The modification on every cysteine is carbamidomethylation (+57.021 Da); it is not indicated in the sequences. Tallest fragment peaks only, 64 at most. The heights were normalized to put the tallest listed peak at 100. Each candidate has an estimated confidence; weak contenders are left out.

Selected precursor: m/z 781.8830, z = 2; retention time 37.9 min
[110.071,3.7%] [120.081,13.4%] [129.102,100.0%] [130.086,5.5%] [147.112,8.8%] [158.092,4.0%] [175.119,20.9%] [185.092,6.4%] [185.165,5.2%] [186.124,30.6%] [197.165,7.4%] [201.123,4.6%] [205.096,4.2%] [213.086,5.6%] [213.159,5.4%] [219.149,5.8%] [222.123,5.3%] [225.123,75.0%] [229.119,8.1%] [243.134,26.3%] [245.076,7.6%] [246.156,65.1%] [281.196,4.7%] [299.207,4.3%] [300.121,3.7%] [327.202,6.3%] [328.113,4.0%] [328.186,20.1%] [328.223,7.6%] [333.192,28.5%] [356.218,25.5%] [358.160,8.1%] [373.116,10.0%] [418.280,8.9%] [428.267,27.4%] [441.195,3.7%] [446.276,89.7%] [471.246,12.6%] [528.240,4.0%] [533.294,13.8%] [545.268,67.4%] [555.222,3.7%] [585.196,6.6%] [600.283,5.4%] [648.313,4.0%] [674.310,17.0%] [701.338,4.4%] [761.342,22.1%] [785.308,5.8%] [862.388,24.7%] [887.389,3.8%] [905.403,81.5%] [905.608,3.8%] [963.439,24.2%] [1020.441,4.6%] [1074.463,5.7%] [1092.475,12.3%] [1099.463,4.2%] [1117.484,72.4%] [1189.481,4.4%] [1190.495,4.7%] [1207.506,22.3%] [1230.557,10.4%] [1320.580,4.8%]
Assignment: FGKLPDPCDSIGEK
Probability: 99%
Mods: only the fixed ones; Molecular formula: C68H107N17O23S; Calculated mass: 1561.7446 Da; Precursor error: +4.4 ppm; Bonds covered: 9 of 13; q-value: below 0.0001; Observed mass: 1561.751 Da; Stretches of unproven order: F1-G2, P7-C8, I11-E13
Annotated peaks: 147.11 = y1; 533.29 = y5; 648.31 = y6; 905.40 = y8; 1020.44 = y9; 1230.56 = y11; 205.10 = b2; 333.19 = b3; 446.28 = b4; 1117.48 = b10; 129.10 = y1-H2O; 130.09 = y1-NH3; 887.39 = y8-H2O; 1099.46 = y10-H2O; 428.27 = b4-H2O; 418.28 = a4; 299.21 = internal GKL; 373.12 = internal DPC; 585.20 = internal PDPCD; 120.08 = F immonium

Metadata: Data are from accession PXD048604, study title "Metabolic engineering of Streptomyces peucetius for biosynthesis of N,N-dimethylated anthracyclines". Organism: Streptomyces peucetius subsp. caesius. The proteins underwent trypsin digestion. The measurements used Q Exactive HF as the mass spectrometer and HCD for fragmentation.